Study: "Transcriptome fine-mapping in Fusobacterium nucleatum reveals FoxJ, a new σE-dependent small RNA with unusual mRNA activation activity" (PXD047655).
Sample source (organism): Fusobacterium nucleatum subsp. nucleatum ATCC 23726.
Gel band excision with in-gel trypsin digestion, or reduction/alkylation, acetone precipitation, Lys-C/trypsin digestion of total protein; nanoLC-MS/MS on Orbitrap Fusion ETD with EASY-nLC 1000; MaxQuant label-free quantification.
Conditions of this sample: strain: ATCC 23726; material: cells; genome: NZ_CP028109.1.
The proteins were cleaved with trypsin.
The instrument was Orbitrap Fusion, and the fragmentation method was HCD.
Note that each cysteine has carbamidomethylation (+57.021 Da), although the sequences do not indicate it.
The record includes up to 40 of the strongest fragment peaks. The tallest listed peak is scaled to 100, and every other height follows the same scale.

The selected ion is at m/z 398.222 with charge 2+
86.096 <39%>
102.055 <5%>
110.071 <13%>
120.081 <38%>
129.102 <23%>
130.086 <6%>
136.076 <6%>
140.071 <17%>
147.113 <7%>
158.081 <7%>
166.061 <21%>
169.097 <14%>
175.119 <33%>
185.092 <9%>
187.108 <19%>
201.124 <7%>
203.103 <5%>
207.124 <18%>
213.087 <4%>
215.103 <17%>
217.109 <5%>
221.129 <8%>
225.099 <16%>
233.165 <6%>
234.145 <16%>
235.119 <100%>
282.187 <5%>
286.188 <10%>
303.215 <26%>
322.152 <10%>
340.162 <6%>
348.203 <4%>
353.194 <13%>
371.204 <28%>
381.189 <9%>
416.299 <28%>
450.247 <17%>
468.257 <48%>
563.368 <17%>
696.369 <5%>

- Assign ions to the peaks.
  * 147.113 = y1 +K
* 234.145 = y2 +S
* 371.204 = y3 +H
* 468.257 = y4 +P
* 696.369 = y6 +DI
* 215.103 = b2 +VD
* 129.102 = y1-H2O
* 130.086 = y1-NH3
* 353.194 = y3-H2O
* 450.247 = y4-H2O
* 187.108 = a2
* 322.152 = int PHS
* 348.203 = int IPH
* 86.096 = Imm-L/I
* 110.071 = Imm-H

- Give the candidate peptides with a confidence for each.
  VDIPHSK
ID confidence: 99%
Other candidates: none

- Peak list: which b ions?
  b2.

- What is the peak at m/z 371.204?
  You are looking at y3 at m/z 371.204, which corresponds to the last 3 residues (HSK), charge 1+.

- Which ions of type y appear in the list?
  y1, y2, y3, y4 and y6.